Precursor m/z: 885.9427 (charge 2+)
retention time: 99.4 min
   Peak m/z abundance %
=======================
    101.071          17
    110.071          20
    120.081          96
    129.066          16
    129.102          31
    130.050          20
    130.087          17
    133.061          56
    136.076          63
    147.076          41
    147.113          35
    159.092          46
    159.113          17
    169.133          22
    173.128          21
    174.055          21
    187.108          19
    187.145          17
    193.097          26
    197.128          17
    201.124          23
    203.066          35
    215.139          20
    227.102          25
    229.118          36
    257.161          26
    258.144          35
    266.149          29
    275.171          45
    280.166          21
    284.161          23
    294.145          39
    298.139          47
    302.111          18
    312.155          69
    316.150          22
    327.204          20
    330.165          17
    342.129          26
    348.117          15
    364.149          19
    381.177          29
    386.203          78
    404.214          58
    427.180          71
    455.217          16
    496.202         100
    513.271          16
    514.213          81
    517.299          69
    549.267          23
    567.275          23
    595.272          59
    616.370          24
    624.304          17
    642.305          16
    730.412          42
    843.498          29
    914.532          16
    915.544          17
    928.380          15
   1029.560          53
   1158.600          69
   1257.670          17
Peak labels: y1 +K = 147.11, y2 +Q = 275.17, y3 +E = 404.21, y4 +I = 517.30, y5 +V = 616.37, y6 +N = 730.41, y7 +L = 843.50, y8 +A = 914.53, y9 +D = 1029.56, y10 +E = 1158.60, y11 +V = 1257.67, b3 +(pyro)-QSL = 312.16, b4 +D = 427.18, b5 +S = 514.21, b9 = 928.38, y1-H2O = 129.10, y1-NH3 = 130.09, y2-H2O = 257.16, y2-NH3 = 258.14, y3-H2O = 386.20, b3-H2O = 294.15, b5-H2O = 496.20, b6-H2O = 595.27, a3 = 284.16, int SV-CO = 159.11, int SL-CO = 173.13, int SV = 187.11, int SL = 201.12, int DS = 203.07, int LD = 229.12, int SLD-H2O = 298.14, int SLD = 316.15, int LNV = 327.20, imm(Q) = 101.07
Top candidate: (pyro)-QSLDSVEDALNVIEQK (prob. 0.99)
Precursor mass error: +1.4 ppm; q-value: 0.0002; Neutral mass: 1769.871 Da

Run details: organism=Drosophila melanogaster. Protease for the digest: trypsin. Fragmentation by HCD; spectra measured on Q Exactive.